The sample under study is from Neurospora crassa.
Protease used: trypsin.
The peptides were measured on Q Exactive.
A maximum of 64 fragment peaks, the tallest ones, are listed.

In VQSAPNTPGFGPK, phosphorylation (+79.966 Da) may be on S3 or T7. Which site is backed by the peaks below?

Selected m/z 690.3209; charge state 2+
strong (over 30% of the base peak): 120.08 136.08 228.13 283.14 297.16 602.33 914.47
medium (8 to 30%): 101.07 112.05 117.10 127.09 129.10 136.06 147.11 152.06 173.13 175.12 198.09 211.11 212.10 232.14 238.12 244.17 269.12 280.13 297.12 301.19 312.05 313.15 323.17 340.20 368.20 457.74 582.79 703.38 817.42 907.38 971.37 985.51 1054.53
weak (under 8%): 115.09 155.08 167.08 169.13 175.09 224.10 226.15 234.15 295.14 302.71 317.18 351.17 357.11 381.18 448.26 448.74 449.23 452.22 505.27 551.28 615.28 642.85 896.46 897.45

Looking at y9^2 at 457.74, y7 at 703.38 and y9 at 914.47, the match is with S3, not with T7. The residue carrying it is S3: VQS[+79.9663]APNTPGFGPK.

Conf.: firm, 99%
Peaks accounted for: 101.07: imm Q | 120.08: imm F | 127.09: int. PG-28 | 129.10: y1-18 | 147.11: y1 | 155.08: int. PG | 211.11: b2-17 | 212.10: int. PN | 226.15: y2-18 | 228.13: b2 | 244.17: y2 | 295.14: int. PNT-18 | 297.16: b3-98 | 301.19: y3 | 313.15: int. PNT | 368.20: b4-98 | 448.26: y4 | 448.74: y9-18^2 | 449.23: y9-17^2 | 457.74: y9^2 | 505.27: y5 | 602.33: y6 | 703.38: y7 | 817.42: y8 | 896.46: y9-18 | 897.45: y9-17 | 914.47: y9 | 985.51: y10 | 1054.53: y11-98